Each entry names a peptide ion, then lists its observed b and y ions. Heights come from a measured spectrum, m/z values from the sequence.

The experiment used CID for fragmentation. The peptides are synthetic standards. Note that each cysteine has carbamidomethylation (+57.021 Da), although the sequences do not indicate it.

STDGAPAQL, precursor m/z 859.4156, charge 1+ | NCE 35
260.160	2	y2
304.114	1	b3
331.198	1	y3
361.135	1	b4
428.250	100	y4
432.173	2	b5
499.287	3	y5
529.225	1	b6
556.309	3	y6
600.262	11	b7
671.336	5	y7
728.321	25	b8
772.384	1	y8

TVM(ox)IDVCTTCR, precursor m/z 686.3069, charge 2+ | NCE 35
201.123	1	b2
335.150	5	y2
348.159	11	b3
349.141	1	y5++
436.197	7	y3
456.189	1	y7++
461.243	7	b4
537.245	11	y4
576.270	9	b5
586.249	100	y9++
635.783	3	y10++
675.338	11	b6
697.276	34	y5
796.344	15	y6
835.369	5	b7
911.371	35	y7
936.417	4	b8
1024.455	26	y8
1037.464	3	b9
1171.490	16	y9
1197.495	3	b10

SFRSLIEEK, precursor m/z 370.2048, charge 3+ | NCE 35
147.113	4	y1
196.108	1	b3++
203.103	1	y3++
235.108	8	b2
239.624	3	b4++
259.645	46	y4++
276.155	22	y2
296.166	54	b5++
316.187	3	y5++
352.708	24	b6++
359.703	1	y6++
391.209	8	b3
405.198	73	y3
417.229	10	b7++
437.753	96	y7++
478.241	20	b4
481.751	3	b8++
511.287	20	y8++
518.282	100	y4
591.325	57	b5
631.366	1	y5
704.409	5	b6
718.398	1	y6
833.452	1	b7

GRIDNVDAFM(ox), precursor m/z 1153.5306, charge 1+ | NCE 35
327.214	1	b3
384.159	1	y3
442.241	23	b4
499.186	1	y4
556.284	3	b5
598.254	1	y5
655.352	3	b6
712.297	1	y6
770.379	100	b7
827.324	1	y7
841.416	5	b8
940.408	1	y8
988.485	15	b9
1096.509	1	y9

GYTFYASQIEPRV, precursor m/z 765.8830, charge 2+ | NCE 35
221.092	1	b2
274.187	2	y2
322.140	2	b3
371.216	100	y6++
371.240	100	y3
450.251	1	y8++
469.208	2	b4
500.283	54	y4
531.783	1	y9++
605.317	3	y10++
613.367	25	y5
632.271	8	b5
655.841	5	y11++
703.309	12	b6
707.344	10	b12++
737.372	1	y12++
741.425	8	y6
790.341	3	b7
828.457	25	y7
899.495	22	y8
918.399	15	b8
1031.483	46	b9
1062.558	13	y9
1160.526	87	b10
1209.626	3	y10
1257.579	2	b11
1310.674	1	y11

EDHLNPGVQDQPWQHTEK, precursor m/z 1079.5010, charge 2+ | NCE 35
377.203	4	y3
382.136	13	b3
495.220	15	b4
514.262	10	y4
609.263	44	b5
617.278	1	b11++
642.321	4	y5
648.802	1	y10++
665.805	1	b12++
726.847	1	y12++
758.844	1	b13++
763.337	3	b7
822.874	2	b14++
828.400	4	y6
862.405	27	b8
891.403	2	b15++
925.453	45	y7
941.927	10	b16++
990.464	11	b9
1053.511	42	y8
1105.491	40	b10
1168.538	12	y9
1233.549	21	b11
1296.597	22	y10
1330.602	1	b12
1395.665	2	y11
1452.687	9	y12
1516.682	5	b13
1549.739	100	y13
1644.740	6	b14
1663.782	20	y14
1776.866	2	y15
1781.799	4	b15

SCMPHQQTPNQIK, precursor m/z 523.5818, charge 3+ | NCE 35
147.113	1	y1
248.070	17	b2
260.197	1	y2
300.179	2	y5++
307.115	1	b5++
350.703	1	y6++
371.144	1	b6++
379.110	5	b3
388.255	1	y3
414.732	1	y7++
435.173	1	b7++
478.762	4	y8++
485.697	5	b8++
502.298	4	y4
534.224	1	b9++
547.291	18	y9++
591.245	1	b10++
595.817	47	y10++
599.351	11	y5
613.222	3	b5
655.274	2	b11++
661.338	100	y11++
700.399	2	y6
711.816	2	b12++
741.281	5	b6
741.353	5	y12++
828.457	1	y7
869.339	1	b7
956.516	1	y8
970.387	1	b8
1093.575	1	y9

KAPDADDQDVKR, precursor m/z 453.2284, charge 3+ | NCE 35
152.111	1	y2++
175.119	7	y1
200.139	4	b2
201.645	11	y3++
242.132	1	b5++
259.158	3	y4++
297.192	1	b3
299.645	1	b6++
303.214	9	y2
323.188	17	y5++
357.159	4	b7++
380.701	21	y6++
402.282	7	y3
412.219	8	b4
438.215	9	y7++
473.733	17	y8++
483.256	1	b5
517.309	7	y4
528.236	1	b10++
531.247	6	y9++
579.773	100	y10++
592.283	2	b11++
598.283	10	b6
615.291	42	y11++
645.368	4	y5
713.310	22	b7
760.395	1	y6
841.369	1	b8
875.422	1	y7
946.459	2	y8
956.396	3	b9
1055.464	1	b10
1061.486	1	y9

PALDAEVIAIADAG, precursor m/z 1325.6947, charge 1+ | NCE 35
397.208	7	b4
446.225	1	y5
468.245	4	b5
597.288	15	b6
630.346	1	y7
696.356	27	b7
729.414	1	y8
809.440	35	b8
858.457	1	y9
880.477	91	b9
929.494	1	y10
993.562	71	b10
1044.521	1	y11
1064.599	45	b11
1157.605	1	y12
1179.626	63	b12
1228.642	1	y13
1250.663	100	b13

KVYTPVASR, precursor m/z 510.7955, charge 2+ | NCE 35
175.119	2	y1
228.171	8	b2
262.151	1	y2
265.158	1	y5++
295.171	1	b5++
315.682	1	y6++
333.188	2	y3
380.224	1	b7++
391.234	5	b3
397.214	1	y7++
423.740	1	b8++
432.257	2	y4
446.748	1	y8++
492.282	11	b4
529.309	41	y5
589.334	1	b5
630.357	23	y6
688.403	1	b6
759.440	1	b7
793.420	100	y7
846.472	1	b8
892.489	58	y8

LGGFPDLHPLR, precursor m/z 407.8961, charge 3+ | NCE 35
171.113	7	b2
175.119	1	y1
193.132	1	y3++
228.134	2	b3
261.661	2	y4++
288.203	1	y2
318.203	23	y5++
375.203	6	b4
385.256	8	y3
419.216	1	b8++
424.243	44	y7++
467.743	1	b9++
472.255	1	b5
497.777	3	y8++
522.315	1	y4
554.799	100	y10++
587.282	8	b6
635.399	1	y5
700.366	1	b7
750.426	1	y6
837.425	1	b8
847.478	1	y7
934.478	1	b9
994.547	1	y8

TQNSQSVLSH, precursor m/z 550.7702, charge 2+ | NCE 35
156.077	3	y1
230.114	22	b2
243.109	5	y2
344.156	3	b3
356.193	12	y3
379.196	1	y7++
431.188	4	b4
436.217	4	y8++
455.261	8	y4
500.246	9	y9++
542.293	100	y5
559.247	1	b5
646.279	3	b6
670.352	5	y6
745.348	3	b7
757.384	15	y7
858.432	3	b8
871.427	50	y8
945.464	11	b9

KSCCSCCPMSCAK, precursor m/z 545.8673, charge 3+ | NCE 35
216.134	1	b2
218.150	1	y2
233.110	1	y4++
268.601	1	b4++
312.117	2	b5++
347.157	43	y6++
376.165	2	b3
378.181	4	y3
392.133	10	b6++
427.172	34	y7++
465.213	12	y4
472.148	41	b7++
507.187	4	y8++
520.674	3	b8++
536.196	9	b4
586.195	4	b9++
596.253	5	y5
623.228	4	b5
629.711	2	b10++
630.719	2	y10++
693.306	100	y6
709.726	1	b11++
710.734	2	y11++
745.245	6	b12++
754.250	1	y12++
783.258	10	b6
853.336	11	y7
943.289	16	b7
1013.367	1	y8
1100.399	1	y9

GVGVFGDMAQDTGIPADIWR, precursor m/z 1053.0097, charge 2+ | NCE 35
313.187	1	b4
361.198	2	y2
460.255	1	b5
474.282	5	y3
517.277	1	b6
572.293	1	y10++
589.309	3	y4
632.304	1	b7
636.323	1	y11++
660.346	2	y5
757.399	100	y6
763.344	2	b8
794.875	1	y14++
823.386	1	y15++
834.381	2	b9
870.483	4	y7
896.920	2	y16++
927.505	8	y8
946.454	1	y17++
962.440	3	b10
974.965	1	y18++
1024.499	2	y19++
1028.552	8	y9
1077.467	4	b11
1143.579	8	y10
1178.515	3	b12
1235.536	2	b13
1271.638	6	y11
1342.675	6	y12
1348.620	43	b14
1445.673	1	b15
1473.715	4	y13
1516.710	2	b16
1588.742	2	y14
1631.737	2	b17
1645.764	3	y15
1744.821	3	b18
1792.832	2	y16
1930.900	1	b19
1948.922	1	y18